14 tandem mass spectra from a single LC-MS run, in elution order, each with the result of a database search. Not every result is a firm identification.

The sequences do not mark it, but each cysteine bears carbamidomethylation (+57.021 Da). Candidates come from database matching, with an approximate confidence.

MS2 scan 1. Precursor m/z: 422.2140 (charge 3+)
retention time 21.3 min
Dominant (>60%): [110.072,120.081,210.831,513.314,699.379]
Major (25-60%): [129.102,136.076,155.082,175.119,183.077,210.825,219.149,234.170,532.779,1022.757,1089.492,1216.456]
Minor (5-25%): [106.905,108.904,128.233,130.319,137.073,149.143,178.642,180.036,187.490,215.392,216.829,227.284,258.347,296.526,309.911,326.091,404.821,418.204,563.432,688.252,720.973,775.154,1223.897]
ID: EADLHPLAGGER, more likely than not
Fragment assignments: 110.072 -> immonium H | 175.119 -> y1 | 183.077 -> b2-H2O | 418.204 -> y4 | 532.779 -> y10^2+ | 699.379 -> y7

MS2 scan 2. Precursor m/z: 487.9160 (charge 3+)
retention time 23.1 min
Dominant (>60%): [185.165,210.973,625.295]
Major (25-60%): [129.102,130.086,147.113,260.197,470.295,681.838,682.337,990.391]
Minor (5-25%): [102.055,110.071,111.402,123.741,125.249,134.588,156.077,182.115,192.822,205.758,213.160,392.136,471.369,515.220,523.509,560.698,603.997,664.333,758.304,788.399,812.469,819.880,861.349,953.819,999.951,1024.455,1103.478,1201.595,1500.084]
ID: VIDRDQAGSMELK, highly likely
Fragment assignments: 102.055 -> immonium E | 129.102 -> y1-H2O | 130.086 -> y1-NH3 | 147.113 -> y1 | 185.165 -> a2 | 213.160 -> b2 | 260.197 -> y2 | 515.220 -> int DRDQ | 625.295 -> y11^2+ | 664.333 -> y6 | 681.838 -> y12^2+ | 682.337 -> y12^2+ isotope

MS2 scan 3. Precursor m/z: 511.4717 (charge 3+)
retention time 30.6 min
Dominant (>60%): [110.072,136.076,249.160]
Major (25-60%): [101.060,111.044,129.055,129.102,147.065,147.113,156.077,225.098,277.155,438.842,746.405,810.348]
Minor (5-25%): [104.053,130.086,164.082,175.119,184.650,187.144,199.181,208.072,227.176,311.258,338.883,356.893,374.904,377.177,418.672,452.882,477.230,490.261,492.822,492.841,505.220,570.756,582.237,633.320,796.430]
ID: no confident match

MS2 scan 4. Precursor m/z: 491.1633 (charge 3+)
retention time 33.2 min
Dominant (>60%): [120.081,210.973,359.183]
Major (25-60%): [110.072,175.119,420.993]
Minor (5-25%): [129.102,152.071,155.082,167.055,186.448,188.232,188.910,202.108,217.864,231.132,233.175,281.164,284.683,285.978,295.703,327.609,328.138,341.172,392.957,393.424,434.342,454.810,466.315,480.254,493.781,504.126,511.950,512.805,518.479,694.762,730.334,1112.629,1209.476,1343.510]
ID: no peptide assigned

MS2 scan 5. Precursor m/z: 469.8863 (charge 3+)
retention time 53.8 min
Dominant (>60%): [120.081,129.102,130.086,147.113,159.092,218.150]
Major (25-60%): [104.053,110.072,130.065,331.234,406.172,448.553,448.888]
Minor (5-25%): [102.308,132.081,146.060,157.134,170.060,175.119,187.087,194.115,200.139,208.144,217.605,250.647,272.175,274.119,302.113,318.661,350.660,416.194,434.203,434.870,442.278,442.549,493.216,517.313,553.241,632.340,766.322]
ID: no reliable match

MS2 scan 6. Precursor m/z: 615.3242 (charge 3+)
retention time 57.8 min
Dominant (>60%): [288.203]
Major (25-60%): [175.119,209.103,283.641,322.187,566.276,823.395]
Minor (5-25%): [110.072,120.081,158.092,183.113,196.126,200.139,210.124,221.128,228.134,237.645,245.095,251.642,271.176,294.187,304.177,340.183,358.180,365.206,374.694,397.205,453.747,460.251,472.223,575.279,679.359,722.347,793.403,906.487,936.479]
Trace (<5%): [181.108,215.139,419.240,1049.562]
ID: not identified

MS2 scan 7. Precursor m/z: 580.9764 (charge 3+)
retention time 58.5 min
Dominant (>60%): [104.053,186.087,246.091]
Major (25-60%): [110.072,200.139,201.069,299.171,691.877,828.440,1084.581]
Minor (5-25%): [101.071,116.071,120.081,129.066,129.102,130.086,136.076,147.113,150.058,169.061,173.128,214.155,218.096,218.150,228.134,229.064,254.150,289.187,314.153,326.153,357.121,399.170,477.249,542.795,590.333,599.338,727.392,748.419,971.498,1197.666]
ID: HPEIGGMLTFGIPPFK, less likely
Fragment assignments: 104.053 -> immonium M | 110.072 -> immonium H | 120.081 -> immonium F | 129.102 -> y1-H2O | 130.086 -> y1-NH3 | 147.113 -> y1 | 228.134 -> int IGG | 246.091 -> int GGM | 477.249 -> b4

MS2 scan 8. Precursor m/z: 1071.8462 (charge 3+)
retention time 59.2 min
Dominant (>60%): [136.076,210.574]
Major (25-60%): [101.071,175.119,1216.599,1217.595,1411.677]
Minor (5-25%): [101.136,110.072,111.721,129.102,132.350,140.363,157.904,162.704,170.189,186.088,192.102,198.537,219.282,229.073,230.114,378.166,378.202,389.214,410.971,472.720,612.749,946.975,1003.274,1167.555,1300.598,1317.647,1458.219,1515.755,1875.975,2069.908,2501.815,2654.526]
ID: YTQGMTVVDYYYLTGNKPNATVMVDVDR, about even
Fragment assignments: 101.071 -> immonium Q | 136.076 -> immonium Y | 175.119 -> y1 | 378.166 -> int VDY | 378.202 -> int YLT | 389.214 -> y3 | 946.975 -> y17^2+ | 1167.555 -> y20^2+ | 1216.599 -> y11 | 1217.595 -> y11 isotope | 1515.755 -> y14

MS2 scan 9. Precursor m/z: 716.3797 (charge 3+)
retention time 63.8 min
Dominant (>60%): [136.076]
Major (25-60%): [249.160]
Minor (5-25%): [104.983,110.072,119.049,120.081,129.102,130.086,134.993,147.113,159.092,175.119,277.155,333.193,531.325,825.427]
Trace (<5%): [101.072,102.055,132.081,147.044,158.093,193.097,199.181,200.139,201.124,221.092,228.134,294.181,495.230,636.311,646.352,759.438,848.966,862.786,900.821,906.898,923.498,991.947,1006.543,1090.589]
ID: unassigned

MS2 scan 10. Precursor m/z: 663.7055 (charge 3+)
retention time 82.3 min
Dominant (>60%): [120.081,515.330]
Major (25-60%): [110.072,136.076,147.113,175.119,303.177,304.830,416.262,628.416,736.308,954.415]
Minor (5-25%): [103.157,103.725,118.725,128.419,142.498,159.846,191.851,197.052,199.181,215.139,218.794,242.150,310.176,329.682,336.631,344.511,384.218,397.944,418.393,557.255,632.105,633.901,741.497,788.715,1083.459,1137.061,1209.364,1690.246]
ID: STNYILQEADLLIVLGAR, highly likely
Fragment assignments: 136.076 -> immonium Y | 175.119 -> y1 | 242.150 -> int LGA | 303.177 -> y3 | 416.262 -> y4 | 515.330 -> y5 | 628.416 -> y6 | 741.497 -> y7

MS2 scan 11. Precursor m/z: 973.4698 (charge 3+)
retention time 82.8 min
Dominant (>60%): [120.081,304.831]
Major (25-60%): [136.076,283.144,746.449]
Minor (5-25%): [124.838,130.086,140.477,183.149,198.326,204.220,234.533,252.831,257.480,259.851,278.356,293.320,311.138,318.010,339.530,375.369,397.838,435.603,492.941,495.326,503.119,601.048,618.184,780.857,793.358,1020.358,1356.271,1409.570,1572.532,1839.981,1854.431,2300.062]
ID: unknown

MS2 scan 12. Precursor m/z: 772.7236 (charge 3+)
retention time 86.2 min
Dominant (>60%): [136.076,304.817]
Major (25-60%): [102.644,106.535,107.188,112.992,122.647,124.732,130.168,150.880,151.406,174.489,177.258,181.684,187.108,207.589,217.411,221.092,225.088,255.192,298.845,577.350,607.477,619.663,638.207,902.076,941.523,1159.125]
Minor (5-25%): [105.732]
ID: not identified

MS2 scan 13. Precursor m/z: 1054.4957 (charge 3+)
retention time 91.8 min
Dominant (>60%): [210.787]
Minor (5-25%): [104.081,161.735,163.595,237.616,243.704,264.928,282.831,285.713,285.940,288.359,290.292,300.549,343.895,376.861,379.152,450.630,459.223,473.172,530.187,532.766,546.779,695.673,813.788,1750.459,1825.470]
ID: none found

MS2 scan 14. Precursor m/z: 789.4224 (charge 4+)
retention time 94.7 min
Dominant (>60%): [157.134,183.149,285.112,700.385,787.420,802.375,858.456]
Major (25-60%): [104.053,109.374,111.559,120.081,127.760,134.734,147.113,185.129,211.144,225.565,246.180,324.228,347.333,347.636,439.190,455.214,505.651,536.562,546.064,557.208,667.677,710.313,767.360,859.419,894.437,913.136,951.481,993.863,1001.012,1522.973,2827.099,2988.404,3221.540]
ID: ALPILLDCDPGHDDAIAIVLALASPELDVK, highly likely
Fragment assignments: 147.113 -> y1 | 157.134 -> a2 | 185.129 -> b2 | 246.180 -> y2 | 324.228 -> int LPI | 455.214 -> int PELD | 700.385 -> y6 | 787.420 -> y7 | 802.375 -> b15^2+ | 858.456 -> y8 | 894.437 -> b17^2+

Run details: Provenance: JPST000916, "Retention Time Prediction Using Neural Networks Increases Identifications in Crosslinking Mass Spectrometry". The sample originates from Escherichia coli. Experimental condition: strain: K-12 BW25113; material: cell lysate (soluble high molecular weight proteome); treatment: crosslinked with disuccinimidyl suberate; extract: SEC fractions pooled, SCX and hSAX fractionation; fraction: SCX 18, hSAX 10. Protease for the digest: trypsin. Analysis was carried out on Q Exactive.